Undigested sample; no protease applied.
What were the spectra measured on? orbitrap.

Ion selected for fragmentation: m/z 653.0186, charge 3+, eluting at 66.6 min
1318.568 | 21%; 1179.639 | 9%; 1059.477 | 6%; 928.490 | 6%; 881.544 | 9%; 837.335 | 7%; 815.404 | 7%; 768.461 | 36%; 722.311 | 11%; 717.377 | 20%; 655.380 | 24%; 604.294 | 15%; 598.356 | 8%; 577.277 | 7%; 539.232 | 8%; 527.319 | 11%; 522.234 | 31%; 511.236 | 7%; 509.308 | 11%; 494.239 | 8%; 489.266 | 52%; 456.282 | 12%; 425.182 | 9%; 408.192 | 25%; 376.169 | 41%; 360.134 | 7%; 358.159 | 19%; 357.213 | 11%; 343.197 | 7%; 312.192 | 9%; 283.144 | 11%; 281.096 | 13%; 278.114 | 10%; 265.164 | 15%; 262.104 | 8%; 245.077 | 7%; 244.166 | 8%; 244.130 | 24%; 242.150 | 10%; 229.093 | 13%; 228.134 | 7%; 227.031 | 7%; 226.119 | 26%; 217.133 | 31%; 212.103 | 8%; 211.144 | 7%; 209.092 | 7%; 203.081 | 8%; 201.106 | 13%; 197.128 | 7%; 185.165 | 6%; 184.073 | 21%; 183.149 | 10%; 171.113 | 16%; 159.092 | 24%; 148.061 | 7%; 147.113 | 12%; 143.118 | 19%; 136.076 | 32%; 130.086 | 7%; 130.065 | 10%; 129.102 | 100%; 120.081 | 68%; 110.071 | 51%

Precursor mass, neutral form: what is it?
1956.034 Da, from (m/z − 1.00728) × 3.

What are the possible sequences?
VADKIQLINNMLDKVNE 0.99

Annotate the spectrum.
y4 = 489.266; b7 = 768.461; b6 = 655.380; y6 = 717.377; a2 = 143.118; b2 = 171.113; y5 = 604.294; LDKV internal = 456.282; b5-H2O = 509.308; DKI internal = 357.213; b5 = 527.319; b8 = 881.544; y2 = 262.104; y1 = 148.061; y2-NH3 = 245.077; NNM internal = 360.134; DKV internal = 343.197; y9-NH3 = 1059.477

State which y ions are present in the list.
y1, y2, y4, y5 and y6.

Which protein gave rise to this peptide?
Phosphoglycerate kinase 1 (PGK1, P00558), residues 217 to 233.